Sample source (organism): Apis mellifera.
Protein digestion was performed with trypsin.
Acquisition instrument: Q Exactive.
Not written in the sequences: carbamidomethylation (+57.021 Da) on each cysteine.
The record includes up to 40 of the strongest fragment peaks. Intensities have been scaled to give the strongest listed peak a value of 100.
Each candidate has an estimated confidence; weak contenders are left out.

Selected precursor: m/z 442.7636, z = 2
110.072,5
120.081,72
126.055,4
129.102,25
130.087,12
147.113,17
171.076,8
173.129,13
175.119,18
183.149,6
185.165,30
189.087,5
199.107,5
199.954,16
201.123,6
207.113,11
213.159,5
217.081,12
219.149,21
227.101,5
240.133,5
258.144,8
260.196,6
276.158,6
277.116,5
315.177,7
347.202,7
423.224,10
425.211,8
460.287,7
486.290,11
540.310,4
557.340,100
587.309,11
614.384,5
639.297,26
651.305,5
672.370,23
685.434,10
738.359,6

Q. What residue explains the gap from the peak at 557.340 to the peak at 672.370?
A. The distance between the peaks is 115.030, which fits the residue mass of aspartate (D), 115.027.

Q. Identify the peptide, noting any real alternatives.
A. VIDPIATR (99%)

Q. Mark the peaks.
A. y1 = 175.119, a2 = 185.165, b2 = 213.159, y3 = 347.202, y4 = 460.287, y5-17 = 540.310, y5 = 557.340, y6 = 672.370

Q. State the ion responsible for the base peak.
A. The peak at m/z 557.340 belongs to y5, i.e. the last 5 residues (PIATR), charge 1+.

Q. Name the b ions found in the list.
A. b2.